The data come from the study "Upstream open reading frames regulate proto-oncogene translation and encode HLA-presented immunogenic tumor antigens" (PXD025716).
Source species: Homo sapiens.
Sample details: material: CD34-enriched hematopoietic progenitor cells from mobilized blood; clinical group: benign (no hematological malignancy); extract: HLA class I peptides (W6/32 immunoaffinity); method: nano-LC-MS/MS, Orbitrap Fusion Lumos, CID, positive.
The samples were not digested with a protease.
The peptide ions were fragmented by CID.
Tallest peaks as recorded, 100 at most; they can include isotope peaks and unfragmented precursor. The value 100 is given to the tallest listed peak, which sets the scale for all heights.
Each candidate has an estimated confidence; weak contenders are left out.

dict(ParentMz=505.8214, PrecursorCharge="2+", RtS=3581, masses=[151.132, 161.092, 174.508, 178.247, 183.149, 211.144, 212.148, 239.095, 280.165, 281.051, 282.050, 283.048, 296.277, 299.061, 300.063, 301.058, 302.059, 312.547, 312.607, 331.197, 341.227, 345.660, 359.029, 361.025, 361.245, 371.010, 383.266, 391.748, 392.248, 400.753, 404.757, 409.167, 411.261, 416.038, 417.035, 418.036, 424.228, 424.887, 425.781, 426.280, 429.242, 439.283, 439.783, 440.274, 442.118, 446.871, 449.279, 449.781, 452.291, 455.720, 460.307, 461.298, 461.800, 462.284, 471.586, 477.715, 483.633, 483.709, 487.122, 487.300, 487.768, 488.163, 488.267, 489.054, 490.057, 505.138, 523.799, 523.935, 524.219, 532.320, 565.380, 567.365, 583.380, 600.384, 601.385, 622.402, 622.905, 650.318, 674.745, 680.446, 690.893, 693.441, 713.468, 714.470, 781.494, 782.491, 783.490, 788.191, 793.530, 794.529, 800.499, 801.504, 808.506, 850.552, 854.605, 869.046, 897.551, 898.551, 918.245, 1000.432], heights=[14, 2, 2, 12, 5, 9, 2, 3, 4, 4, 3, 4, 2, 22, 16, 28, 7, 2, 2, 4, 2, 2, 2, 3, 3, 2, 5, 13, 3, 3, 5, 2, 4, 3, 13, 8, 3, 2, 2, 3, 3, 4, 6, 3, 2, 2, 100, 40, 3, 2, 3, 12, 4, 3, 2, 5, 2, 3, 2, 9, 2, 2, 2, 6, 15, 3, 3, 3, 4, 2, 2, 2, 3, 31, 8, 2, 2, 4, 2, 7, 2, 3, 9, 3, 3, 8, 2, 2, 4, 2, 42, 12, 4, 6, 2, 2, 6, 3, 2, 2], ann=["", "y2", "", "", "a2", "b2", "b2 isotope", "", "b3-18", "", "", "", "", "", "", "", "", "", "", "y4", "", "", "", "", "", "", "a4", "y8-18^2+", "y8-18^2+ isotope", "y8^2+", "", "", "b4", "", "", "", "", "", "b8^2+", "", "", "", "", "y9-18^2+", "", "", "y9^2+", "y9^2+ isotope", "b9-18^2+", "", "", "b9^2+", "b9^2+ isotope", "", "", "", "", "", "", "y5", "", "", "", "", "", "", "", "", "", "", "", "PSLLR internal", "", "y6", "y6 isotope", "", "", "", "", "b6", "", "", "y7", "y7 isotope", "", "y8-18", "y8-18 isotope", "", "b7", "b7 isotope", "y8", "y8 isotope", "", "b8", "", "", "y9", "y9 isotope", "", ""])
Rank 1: LPSLLRLGAA [99%]
Mods: none; Molecular formula: C46H83N13O12; Theoretical neutral mass: 1009.6284 Da; Intensity explained: 56%; Backbone bonds with an ion: 9 of 9; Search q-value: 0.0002; Organism: Homo sapiens; Neutral mass: 1009.628 Da